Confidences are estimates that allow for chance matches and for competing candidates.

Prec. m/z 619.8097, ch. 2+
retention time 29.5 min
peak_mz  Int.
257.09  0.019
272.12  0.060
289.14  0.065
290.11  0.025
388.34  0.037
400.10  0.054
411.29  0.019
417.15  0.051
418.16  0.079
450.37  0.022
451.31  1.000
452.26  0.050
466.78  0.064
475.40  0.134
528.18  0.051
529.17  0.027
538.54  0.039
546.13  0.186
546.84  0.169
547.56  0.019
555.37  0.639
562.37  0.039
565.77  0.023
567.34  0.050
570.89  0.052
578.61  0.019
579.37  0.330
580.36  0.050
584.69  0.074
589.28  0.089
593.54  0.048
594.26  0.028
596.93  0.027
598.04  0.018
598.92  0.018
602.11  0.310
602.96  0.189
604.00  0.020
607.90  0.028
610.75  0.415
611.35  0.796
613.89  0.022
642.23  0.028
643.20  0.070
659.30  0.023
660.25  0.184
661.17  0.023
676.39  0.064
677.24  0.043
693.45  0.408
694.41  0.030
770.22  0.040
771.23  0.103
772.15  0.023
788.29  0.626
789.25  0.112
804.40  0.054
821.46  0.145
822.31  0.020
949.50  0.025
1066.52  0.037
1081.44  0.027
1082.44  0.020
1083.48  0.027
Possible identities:
1) (ac)-SC(cam)QQNQK(tmtpro) (firm, 99%)
Calculated monoisotopic mass: 1237.6046 Da
Cleavages seen: 6 of 6
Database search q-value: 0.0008
Identified fragments:
272.12 → b2-H2O
290.11 → b2
400.10 → b3-H2O
418.16 → b3
451.31 → y1
452.26 → y1 iso1
475.40 → y5 2+
528.18 → b4-H2O
546.13 → b4
555.37 → y6 2+
562.37 → y2-NH3
579.37 → y2
580.36 → y2 iso1
610.75 → parent-H2O 2+
642.23 → b5-H2O
643.20 → b5-NH3
660.25 → b5
661.17 → b5 iso1
676.39 → y3-NH3
693.45 → y3
694.41 → y3 iso1
770.22 → b6-H2O
771.23 → b6-NH3
772.15 → b6-NH3 iso1
788.29 → b6
789.25 → b6 iso1
804.40 → y4-NH3
821.46 → y4
822.31 → y4 iso1
949.50 → y5

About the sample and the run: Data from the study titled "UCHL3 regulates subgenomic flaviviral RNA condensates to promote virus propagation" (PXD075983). Material from Homo sapiens was analysed. Sample conditions: strain: HEK293; material: streptavidin pulldown of cell lysate; extract: biotinylated proteins (BASU proximity labelling, streptavidin enrichment); mixed conditions: ZIKV sfRNA-BoxB or control RNA motif, Zika virus or mock infection. The peptides come from proteins digested with trypsin. Instrument = Q Exactive HF; fragmentation = CID. Expect fragment mass errors of up to 0.5 m/z.